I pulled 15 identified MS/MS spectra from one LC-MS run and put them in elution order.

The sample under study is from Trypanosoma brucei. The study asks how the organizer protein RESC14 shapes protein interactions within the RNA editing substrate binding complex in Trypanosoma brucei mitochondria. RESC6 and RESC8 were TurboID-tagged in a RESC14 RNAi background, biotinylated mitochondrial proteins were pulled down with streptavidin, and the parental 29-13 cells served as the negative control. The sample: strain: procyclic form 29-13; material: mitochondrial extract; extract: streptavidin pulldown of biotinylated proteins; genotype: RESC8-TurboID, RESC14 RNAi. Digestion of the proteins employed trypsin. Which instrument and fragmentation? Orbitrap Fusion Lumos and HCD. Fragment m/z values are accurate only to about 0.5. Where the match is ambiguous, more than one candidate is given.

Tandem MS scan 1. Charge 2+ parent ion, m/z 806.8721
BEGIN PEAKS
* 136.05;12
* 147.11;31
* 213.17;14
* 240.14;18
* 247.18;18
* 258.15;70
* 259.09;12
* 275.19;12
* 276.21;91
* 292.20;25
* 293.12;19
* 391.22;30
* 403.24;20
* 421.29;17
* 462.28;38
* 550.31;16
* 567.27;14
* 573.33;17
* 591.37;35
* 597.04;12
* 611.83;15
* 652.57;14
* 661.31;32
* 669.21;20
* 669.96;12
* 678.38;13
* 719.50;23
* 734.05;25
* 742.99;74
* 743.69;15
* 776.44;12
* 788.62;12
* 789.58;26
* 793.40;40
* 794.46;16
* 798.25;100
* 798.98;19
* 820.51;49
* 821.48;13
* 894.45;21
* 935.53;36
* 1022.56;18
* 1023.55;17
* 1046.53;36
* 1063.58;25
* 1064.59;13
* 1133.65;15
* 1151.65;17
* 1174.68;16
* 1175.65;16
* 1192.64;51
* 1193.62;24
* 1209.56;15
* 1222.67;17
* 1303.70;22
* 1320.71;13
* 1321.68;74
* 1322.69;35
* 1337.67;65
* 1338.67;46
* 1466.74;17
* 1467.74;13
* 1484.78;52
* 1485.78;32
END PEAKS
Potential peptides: {"KYEEQDTKEADEK": "99%"}
Explained intensity: 81% | Cleavages seen: 12 of 12 | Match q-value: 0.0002 | Precursor neutral mass: 1611.730 Da
Peaks accounted for: imm Y (136.05); y1 (147.11); b2-NH3 (275.19); y2 (276.21); b2 (292.20); y3 (391.22); b3-H2O (403.24); b3 (421.29); y4 (462.28); b4 (550.31); y5-H2O (573.33); y5 (591.37); y10^2+ (597.04); b10^2+ (611.83); y11-H2O^2+ (652.57); y11^2+ or b5-NH3 (661.31); b5 (678.38); y6 (719.50); b12^2+ or y12-H2O^2+ (734.05); y12^2+ (742.99); b6-NH3 (776.44); b6 (793.40); b6 isotope (794.46); parent-H2O^2+ (798.25); y7 (820.51); y7 isotope (821.48); b7 (894.45); y8 (935.53); b8 (1022.56); y9-NH3 (1046.53); y9 (1063.58); y9 isotope (1064.59); b9-H2O (1133.65); b9 (1151.65); y10-H2O (1174.68); y10 (1192.64); y10 isotope (1193.62); b10 (1222.67); y11-H2O (1303.70); b11-NH3 (1320.71); y11 (1321.68); y11 isotope (1322.69); b11 (1337.67); b11 isotope (1338.67); b12 (1466.74); y12 (1484.78); y12 isotope (1485.78)

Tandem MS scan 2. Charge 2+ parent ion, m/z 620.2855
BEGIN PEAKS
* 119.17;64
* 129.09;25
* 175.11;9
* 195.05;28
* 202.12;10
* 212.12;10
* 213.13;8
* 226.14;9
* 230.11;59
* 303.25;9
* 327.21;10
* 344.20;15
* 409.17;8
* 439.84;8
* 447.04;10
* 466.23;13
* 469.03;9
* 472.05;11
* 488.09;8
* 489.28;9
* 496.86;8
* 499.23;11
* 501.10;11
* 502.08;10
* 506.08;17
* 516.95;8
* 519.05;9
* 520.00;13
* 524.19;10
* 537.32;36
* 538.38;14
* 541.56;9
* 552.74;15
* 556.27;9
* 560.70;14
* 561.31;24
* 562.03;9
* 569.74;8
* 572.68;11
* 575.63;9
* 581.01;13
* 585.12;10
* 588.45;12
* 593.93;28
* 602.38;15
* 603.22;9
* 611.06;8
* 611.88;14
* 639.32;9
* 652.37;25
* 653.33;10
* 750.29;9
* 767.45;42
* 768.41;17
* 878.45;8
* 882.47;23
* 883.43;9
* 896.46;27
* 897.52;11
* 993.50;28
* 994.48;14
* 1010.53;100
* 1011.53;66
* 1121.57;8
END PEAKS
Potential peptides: {"TQNEDDAYRK": "99%"}
Explained intensity: 52% | Cleavages seen: 8 of 9 | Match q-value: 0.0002 | Precursor neutral mass: 1238.556 Da
Peaks accounted for: y1-H2O (129.09); a2 (202.12); b2-H2O (212.12); b2 (230.11); y2 (303.25); b3-NH3 (327.21); b3 (344.20); y3 (466.23); y8-H2O^2+ (496.86); y4 (537.32); y4 isotope (538.38); y9^2+ (569.74); y5 (652.37); y5 isotope (653.33); y6 (767.45); y6 isotope (768.41); y7-H2O (878.45); y7 (896.46); y7 isotope (897.52); y8-NH3 (993.50); y8-NH3 isotope (994.48); y8 (1010.53); y8 isotope (1011.53); y9-NH3 (1121.57)

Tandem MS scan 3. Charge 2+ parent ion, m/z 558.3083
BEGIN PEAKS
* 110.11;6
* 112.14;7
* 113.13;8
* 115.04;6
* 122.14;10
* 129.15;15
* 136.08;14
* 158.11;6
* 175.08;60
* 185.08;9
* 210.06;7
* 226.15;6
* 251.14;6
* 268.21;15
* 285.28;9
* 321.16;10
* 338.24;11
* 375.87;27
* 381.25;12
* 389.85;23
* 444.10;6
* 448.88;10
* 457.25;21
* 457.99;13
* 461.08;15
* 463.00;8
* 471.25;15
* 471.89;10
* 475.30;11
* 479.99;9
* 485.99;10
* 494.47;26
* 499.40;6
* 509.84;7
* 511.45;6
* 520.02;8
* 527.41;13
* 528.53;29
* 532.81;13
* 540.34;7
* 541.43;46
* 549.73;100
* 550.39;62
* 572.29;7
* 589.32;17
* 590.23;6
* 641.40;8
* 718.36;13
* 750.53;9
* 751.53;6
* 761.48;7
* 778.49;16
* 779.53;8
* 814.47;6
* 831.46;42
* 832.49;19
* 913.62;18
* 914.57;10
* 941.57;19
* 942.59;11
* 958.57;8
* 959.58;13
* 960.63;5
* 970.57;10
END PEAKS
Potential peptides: {"KRLENHYR": "99%"}
Explained intensity: 55% | Cleavages seen: 7 of 7 | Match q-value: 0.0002 | Precursor neutral mass: 1114.602 Da
Peaks accounted for: imm H (110.11); imm Y (136.08); y1-NH3 (158.11); y1 (175.08); b2-NH3 (268.21); b2 (285.28); y2-NH3 (321.16); y2 (338.24); b3-NH3 (381.25); y3-H2O (457.25); b7^2+ (471.25); y3 (475.30); y7^2+ (494.47); a4 (499.40); b4 (527.41); parent-H2O^2+ (549.73); y4-NH3 (572.29); y4 (589.32); y4 isotope (590.23); b5 (641.40); y5 (718.36); a6 (750.53); b6-NH3 (761.48); b6 (778.49); b6 isotope (779.53); y6-NH3 (814.47); y6 (831.46); y6 isotope (832.49); b7 (941.57); b7 isotope (942.59); y7-NH3 (970.57)

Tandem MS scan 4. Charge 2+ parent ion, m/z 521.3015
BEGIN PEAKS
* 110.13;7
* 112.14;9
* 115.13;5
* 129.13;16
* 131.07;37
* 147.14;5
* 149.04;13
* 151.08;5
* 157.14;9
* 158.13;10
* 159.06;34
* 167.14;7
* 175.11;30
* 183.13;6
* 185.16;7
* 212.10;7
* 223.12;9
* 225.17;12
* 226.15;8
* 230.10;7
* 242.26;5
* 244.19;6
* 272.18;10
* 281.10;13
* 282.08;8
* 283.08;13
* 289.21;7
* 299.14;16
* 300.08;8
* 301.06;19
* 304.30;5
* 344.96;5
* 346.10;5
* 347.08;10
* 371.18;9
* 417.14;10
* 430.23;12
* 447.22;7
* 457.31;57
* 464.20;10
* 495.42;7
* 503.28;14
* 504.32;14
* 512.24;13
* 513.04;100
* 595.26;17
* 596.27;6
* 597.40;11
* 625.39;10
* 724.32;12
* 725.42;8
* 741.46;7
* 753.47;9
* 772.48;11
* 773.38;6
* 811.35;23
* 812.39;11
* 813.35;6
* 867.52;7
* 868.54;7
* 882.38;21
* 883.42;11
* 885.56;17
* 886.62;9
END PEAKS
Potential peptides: {"RLNQLQNR": "99%"}
Explained intensity: 22% | Cleavages seen: 5 of 7 | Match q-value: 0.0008 | Precursor neutral mass: 1040.588 Da
Peaks accounted for: a1 (129.13); y1-H2O (157.14); y1-NH3 (158.13); y1 (175.11); a2 (242.26); y2-NH3 (272.18); y2 (289.21); y3 (417.14); b4-NH3 (495.42); b5 (625.39); b6 (753.47); y6 (772.48); y6 isotope (773.38); b7 (867.52); y7-NH3 (868.54); y7 (885.56); y7 isotope (886.62)

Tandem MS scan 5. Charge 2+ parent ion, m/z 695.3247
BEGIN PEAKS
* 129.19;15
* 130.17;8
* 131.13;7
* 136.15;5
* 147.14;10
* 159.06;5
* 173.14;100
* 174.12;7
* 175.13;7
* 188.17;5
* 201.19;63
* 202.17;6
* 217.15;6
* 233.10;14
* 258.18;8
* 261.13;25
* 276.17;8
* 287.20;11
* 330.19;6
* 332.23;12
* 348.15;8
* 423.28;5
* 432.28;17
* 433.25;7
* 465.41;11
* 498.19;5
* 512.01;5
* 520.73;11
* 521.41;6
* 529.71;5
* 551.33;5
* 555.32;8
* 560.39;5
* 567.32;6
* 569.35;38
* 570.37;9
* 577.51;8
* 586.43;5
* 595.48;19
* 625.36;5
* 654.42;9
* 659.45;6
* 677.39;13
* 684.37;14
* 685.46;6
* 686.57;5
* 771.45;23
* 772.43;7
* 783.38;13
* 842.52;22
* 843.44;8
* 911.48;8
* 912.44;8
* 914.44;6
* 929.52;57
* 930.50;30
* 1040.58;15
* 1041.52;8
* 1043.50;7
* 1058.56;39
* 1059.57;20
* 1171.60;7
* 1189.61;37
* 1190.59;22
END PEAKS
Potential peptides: {"SLMESASDHGVEK": "99%"}
Explained intensity: 71% | Cleavages seen: 10 of 12 | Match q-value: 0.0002 | Precursor neutral mass: 1388.635 Da
Peaks accounted for: y1-H2O (129.19); y1 (147.14); a2 (173.14); b2 (201.19); y2-H2O (258.18); y2 (276.17); b3 (332.23); y4 (432.28); y9^2+ (465.41); y10^2+ (529.71); y5-H2O (551.33); y5 (569.35); y5 isotope (570.37); y11^2+ (595.48); y6 (684.37); y6 isotope (685.46); y7 (771.45); y7 isotope (772.43); y8 (842.52); y8 isotope (843.44); y9-H2O (911.48); y9-NH3 (912.44); y9 (929.52); y9 isotope (930.50); y10-H2O (1040.58); y10 (1058.56); y10 isotope (1059.57); y11-H2O (1171.60); y11 (1189.61); y11 isotope (1190.59)

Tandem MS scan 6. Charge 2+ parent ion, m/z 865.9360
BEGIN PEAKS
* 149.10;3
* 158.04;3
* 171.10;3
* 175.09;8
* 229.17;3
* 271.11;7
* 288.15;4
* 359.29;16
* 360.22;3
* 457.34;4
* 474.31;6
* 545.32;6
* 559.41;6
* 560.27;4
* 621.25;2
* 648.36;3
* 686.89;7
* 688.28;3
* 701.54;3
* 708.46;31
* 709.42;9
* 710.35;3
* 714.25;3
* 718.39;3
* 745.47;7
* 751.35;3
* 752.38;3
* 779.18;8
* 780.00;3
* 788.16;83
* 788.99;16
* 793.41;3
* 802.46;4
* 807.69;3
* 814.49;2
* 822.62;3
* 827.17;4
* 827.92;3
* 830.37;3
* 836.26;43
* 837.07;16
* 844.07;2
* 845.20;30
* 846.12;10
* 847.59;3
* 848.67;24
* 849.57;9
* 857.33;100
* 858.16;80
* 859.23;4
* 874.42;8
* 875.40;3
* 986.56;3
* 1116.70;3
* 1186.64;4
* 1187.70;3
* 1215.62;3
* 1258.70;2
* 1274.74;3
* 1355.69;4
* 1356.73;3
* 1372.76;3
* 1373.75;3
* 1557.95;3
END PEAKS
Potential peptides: {"MRQEAEEGGIRDIAR": "99%"}
Explained intensity: 31% | Cleavages seen: 7 of 14 | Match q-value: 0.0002 | Precursor neutral mass: 1729.857 Da
Peaks accounted for: y1-NH3 (158.04); y1 (175.09); y2-NH3 (229.17); b2-NH3 (271.11); b2 (288.15); y3 (359.29); y3 isotope (360.22); y4 (474.31); b4 (545.32); b6 (745.47); b14^2+ (779.18); parent-H2O^2+ (857.33); b7 (874.42); b7 isotope (875.40); y9 (986.56); y11 (1186.64); y11 isotope (1187.70); b12-NH3 (1355.69); b12-NH3 isotope (1356.73); b12 (1372.76); b12 isotope (1373.75)

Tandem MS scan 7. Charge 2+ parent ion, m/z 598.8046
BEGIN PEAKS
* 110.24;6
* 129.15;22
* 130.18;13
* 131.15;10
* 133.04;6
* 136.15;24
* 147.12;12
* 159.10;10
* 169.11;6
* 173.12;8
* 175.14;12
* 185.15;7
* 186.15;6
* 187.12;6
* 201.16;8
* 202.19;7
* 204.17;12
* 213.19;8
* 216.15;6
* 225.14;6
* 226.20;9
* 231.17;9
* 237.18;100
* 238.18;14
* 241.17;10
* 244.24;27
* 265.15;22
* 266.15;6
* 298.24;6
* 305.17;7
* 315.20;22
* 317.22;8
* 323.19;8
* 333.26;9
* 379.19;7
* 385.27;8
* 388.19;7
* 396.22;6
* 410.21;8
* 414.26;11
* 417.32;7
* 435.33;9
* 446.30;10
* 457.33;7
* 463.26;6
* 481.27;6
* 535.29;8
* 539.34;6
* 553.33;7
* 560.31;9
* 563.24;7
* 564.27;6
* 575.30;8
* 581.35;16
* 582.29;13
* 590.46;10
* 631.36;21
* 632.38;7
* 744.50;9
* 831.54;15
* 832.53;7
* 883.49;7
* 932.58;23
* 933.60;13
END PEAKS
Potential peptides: {"TYTSIGC[+57.0215]VAPK": "99%"}
Explained intensity: 48% | Cleavages seen: 8 of 10 | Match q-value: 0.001 | Precursor neutral mass: 1195.595 Da
Peaks accounted for: y1-H2O (129.15); imm Y (136.15); y1 (147.12); y2-H2O (226.20); a2 (237.18); y2 (244.24); b2 (265.15); y3-NH3 (298.24); y3 (315.20); y4-H2O (396.22); y4 (414.26); y6 (631.36); y6 isotope (632.38); y7 (744.50); y8 (831.54); y8 isotope (832.53); y9 (932.58); y9 isotope (933.60)

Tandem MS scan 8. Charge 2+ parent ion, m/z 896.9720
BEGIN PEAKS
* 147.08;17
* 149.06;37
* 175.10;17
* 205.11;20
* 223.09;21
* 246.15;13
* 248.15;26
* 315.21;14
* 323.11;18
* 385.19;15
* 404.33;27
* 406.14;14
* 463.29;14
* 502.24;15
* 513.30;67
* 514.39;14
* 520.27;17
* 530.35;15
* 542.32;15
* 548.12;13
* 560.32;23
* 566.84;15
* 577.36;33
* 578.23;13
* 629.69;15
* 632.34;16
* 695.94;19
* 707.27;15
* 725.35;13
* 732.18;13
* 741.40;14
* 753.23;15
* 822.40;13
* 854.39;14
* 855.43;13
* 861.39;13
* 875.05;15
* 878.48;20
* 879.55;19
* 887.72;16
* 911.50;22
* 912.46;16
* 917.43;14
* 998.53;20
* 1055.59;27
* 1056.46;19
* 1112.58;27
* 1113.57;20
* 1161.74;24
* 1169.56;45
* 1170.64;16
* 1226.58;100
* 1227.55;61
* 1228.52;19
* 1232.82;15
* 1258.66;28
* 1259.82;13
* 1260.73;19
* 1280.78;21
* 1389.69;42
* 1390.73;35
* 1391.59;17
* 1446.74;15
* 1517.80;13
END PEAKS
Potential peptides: {"IRQDPYSGPFVEGVTK": "99%"}
Explained intensity: 24% | Cleavages seen: 8 of 15 | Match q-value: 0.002 | Precursor neutral mass: 1791.929 Da
Peaks accounted for: y1 (147.08); y2 (248.15); y4 (404.33); b4 (513.30); b4 isotope (514.39); y6 (632.34); b8 (917.43); b10 (1161.74); b11 (1260.73); y12 (1280.78); b12 (1389.69); b12 isotope (1390.73); b13 (1446.74)

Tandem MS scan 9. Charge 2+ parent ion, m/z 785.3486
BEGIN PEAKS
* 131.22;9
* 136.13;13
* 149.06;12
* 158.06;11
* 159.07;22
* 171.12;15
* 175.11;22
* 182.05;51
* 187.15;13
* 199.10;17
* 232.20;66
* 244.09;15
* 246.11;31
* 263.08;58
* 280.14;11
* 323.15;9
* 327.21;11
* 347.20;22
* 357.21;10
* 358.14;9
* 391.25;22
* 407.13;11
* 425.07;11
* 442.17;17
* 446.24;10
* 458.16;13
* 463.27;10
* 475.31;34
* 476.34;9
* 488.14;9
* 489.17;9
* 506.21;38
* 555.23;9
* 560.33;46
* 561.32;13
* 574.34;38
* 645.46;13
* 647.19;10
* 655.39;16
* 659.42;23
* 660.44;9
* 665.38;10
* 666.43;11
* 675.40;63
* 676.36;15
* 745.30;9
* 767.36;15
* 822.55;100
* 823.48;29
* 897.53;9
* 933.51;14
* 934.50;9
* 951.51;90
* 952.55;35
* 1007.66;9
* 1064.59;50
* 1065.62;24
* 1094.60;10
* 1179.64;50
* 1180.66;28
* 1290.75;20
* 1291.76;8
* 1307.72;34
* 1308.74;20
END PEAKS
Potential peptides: {"DM[+15.9949]QDLEFTVQDGR": "99%"}
Explained intensity: 60% | Cleavages seen: 11 of 12 | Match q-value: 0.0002 | Precursor neutral mass: 1568.683 Da
Peaks accounted for: y1 (175.11); y2 (232.20); b2 (263.08); y3 (347.20); b3 (391.25); y4 (475.31); y4 isotope (476.34); b4-H2O (488.14); b4 (506.21); y5 (574.34); y6 (675.40); y6 isotope (676.36); y7 (822.55); y7 isotope (823.48); y8-H2O (933.51); y8 (951.51); y8 isotope (952.55); y9 (1064.59); y9 isotope (1065.62); y10 (1179.64); y10 isotope (1180.66); y11 (1307.72); y11 isotope (1308.74)

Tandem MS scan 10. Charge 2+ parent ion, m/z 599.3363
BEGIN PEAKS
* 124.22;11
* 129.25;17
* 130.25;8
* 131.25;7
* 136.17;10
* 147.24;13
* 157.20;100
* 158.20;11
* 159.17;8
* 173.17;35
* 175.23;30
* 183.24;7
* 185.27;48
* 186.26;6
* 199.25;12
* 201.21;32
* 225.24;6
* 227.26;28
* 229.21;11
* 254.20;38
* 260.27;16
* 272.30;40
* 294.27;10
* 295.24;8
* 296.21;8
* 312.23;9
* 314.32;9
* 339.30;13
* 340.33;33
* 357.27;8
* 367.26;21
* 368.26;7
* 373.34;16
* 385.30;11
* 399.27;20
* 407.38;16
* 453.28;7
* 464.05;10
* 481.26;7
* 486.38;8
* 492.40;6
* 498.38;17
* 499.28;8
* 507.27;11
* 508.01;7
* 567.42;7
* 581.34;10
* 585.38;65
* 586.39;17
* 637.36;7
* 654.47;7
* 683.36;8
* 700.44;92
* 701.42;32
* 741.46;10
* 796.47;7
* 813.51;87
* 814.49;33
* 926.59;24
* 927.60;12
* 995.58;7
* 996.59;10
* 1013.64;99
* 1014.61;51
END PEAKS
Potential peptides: {"AISLLDSVSHR": "99%"}
Explained intensity: 70% | Cleavages seen: 8 of 10 | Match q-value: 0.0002 | Precursor neutral mass: 1196.658 Da
Peaks accounted for: a2 or y1-H2O (157.20); y1 (175.23); b2 (185.27); b3-H2O (254.20); b3 (272.30); y2-H2O (294.27); y2 (312.23); a4 (357.27); b4-H2O (367.26); b4 (385.30); y3 (399.27); y7^2+ (407.38); y8^2+ (464.05); y4-NH3 (481.26); y4 or b5 (498.38); y9^2+ (507.27); y5-H2O (567.42); y5 (585.38); y5 isotope (586.39); y6-NH3 (683.36); y6 (700.44); y6 isotope (701.42); y7-NH3 (796.47); y7 (813.51); y7 isotope (814.49); y8 (926.59); y8 isotope (927.60); y9-H2O (995.58); y9-NH3 (996.59); y9 (1013.64); y9 isotope (1014.61)

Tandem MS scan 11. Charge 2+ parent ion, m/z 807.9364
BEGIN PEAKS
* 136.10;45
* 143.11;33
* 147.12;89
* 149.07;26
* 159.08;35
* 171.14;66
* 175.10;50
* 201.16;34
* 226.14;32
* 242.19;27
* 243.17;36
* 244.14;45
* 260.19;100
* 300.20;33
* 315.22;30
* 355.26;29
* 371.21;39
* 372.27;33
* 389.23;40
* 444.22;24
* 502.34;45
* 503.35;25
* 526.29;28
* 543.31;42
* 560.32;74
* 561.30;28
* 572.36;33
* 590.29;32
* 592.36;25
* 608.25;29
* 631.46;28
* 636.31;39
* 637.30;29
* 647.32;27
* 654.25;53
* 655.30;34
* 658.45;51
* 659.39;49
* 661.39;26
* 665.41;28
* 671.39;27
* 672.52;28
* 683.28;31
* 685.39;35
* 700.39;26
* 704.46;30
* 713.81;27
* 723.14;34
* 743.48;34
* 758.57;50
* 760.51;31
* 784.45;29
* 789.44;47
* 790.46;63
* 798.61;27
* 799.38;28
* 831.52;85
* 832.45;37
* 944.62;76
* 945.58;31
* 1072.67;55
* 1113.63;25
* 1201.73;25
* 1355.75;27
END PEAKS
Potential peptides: {"VAENEKLAEELELK": "99%"}
Explained intensity: 46% | Cleavages seen: 13 of 13 | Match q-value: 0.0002 | Precursor neutral mass: 1613.858 Da
Peaks accounted for: a2 (143.11); y1 (147.12); b2 (171.14); y2-H2O (242.19); y2 (260.19); b3 (300.20); y3 (389.23); y4 (502.34); b5-NH3 (526.29); b5 (543.31); y10-H2O^2+ (592.36); y5 (631.46); y11^2+ (658.45); b6 (671.39); y12^2+ (723.14); y13^2+ (758.57); y6 (760.51); b7 (784.45); y7 (831.52); y7 isotope (832.45); y8 (944.62); y8 isotope (945.58); y9 (1072.67); b10 (1113.63); y10 (1201.73); b12 (1355.75)

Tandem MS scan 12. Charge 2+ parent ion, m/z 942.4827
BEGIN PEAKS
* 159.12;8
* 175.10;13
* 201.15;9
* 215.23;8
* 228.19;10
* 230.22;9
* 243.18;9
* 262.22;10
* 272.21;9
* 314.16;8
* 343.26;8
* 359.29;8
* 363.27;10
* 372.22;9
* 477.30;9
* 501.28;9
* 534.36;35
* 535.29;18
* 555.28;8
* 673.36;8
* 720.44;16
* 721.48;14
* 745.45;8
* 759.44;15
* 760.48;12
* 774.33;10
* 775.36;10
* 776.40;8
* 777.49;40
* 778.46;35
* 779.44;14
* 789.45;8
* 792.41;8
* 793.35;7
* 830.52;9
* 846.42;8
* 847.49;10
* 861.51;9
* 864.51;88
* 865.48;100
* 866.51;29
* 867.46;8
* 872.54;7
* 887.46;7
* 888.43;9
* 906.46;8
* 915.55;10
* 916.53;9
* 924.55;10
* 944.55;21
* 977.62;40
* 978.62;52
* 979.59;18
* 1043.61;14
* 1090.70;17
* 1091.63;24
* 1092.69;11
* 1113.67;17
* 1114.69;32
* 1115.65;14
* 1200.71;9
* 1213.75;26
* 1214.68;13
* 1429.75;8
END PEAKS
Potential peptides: {"AEAANDVVAVNGGLEDALR": "90%"}
Explained intensity: 17% | Cleavages seen: 10 of 18 | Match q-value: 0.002 | Precursor neutral mass: 1882.951 Da
Peaks accounted for: y1 (175.10); b2 (201.15); b3 (272.21); b4 (343.26); y3 (359.29); b6-NH3 (555.28); y8 (830.52); y9 (944.55); y10 (1043.61); y11 (1114.69); y11 isotope (1115.65); y12 (1213.75); y12 isotope (1214.68)

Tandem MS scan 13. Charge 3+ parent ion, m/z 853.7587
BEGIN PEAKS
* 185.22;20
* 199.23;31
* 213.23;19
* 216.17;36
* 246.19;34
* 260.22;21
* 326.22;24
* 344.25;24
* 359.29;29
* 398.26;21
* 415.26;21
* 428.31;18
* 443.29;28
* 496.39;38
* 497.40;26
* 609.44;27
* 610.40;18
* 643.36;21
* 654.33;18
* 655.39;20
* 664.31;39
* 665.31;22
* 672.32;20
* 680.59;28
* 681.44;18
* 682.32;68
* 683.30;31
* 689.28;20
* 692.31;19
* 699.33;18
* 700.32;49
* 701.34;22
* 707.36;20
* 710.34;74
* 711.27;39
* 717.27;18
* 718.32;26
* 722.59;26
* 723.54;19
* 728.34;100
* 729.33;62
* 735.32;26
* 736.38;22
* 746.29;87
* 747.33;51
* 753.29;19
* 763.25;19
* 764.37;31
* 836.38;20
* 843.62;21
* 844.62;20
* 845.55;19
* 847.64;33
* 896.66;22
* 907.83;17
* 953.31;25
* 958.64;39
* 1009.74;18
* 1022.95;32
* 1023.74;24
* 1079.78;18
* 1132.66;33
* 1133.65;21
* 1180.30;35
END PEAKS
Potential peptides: {"AGSQVVLLGEDDNEC[+57.0215]EYALHVIK": "99%"}
Explained intensity: 28% | Cleavages seen: 14 of 22 | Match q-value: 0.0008 | Precursor neutral mass: 2558.254 Da
Peaks accounted for: b3 (216.17); y2 (260.22); b4-H2O (326.22); b4 (344.25); y3 (359.29); a5 (415.26); b5 (443.29); y4 (496.39); y5 (609.44); b7 (655.39); y6 (680.59); y12^2+ (746.29); y7 (843.62); y15^2+ (896.66); y16^2+ (953.31); y17^2+ (1009.74); y9 (1132.66); y9 isotope (1133.65)

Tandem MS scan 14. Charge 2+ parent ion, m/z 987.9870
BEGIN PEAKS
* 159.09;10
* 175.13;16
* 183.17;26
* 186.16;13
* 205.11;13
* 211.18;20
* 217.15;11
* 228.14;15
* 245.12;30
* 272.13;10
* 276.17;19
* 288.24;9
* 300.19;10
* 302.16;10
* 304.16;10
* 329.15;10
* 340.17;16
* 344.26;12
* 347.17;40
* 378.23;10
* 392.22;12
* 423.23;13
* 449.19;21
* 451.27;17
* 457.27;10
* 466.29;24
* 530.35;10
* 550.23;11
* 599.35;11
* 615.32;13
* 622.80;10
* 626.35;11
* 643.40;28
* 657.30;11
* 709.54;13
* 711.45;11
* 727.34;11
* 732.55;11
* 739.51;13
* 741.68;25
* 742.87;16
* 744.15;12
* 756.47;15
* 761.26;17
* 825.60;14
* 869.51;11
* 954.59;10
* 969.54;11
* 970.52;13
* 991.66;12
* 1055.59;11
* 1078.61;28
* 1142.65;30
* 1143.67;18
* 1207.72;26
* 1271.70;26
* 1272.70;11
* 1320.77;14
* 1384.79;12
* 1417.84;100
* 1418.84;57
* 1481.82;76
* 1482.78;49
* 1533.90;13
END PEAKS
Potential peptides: {"AAFGFPLESTEM[+15.9949]QVYLR": "99%"}
Explained intensity: 34% | Cleavages seen: 11 of 16 | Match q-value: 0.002 | Precursor neutral mass: 1973.959 Da
Peaks accounted for: y1 (175.13); b3-H2O (272.13); y2 (288.24); b4-H2O (329.15); b4 (347.17); y3 (451.27); a5 (466.29); y12^2+ (741.68); y6 (825.60); y7 (954.59); y8 (1055.59); y9 (1142.65); y9 isotope (1143.67); y10 (1271.70); y10 isotope (1272.70); y11 (1384.79); y12 (1481.82); y12 isotope (1482.78)

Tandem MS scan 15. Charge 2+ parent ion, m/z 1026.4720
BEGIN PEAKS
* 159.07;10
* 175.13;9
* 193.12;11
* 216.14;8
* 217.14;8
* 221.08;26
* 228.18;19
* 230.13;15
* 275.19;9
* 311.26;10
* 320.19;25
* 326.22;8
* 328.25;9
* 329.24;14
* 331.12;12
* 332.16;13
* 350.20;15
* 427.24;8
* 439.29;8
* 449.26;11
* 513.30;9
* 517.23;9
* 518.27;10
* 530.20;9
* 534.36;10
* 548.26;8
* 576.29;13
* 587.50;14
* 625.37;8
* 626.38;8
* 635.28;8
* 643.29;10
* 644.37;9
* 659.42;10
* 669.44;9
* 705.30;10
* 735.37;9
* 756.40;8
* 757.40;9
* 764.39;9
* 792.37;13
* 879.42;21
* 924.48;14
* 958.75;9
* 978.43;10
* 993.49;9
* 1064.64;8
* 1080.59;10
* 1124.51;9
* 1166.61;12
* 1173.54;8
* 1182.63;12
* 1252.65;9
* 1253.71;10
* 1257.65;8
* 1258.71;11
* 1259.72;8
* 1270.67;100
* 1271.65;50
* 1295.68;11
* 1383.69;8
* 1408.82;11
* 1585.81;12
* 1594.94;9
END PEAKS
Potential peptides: {"GYVFSDIPFFSSENDAEK": "99%"}
Explained intensity: 44% | Cleavages seen: 9 of 17 | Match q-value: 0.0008 | Precursor neutral mass: 2050.929 Da
Peaks accounted for: a2 (193.12); b2 (221.08); b3 (320.19); y3-H2O (329.24); a4 (439.29); b4-H2O (449.26); y5 (576.29); y10^2+ (587.50); b6 (669.44); y6 (705.30); b7-H2O (764.39); y7 (792.37); y8 or b8 (879.42); y10 (1173.54); y11 (1270.67); y11 isotope (1271.65); y12 (1383.69); y14 (1585.81)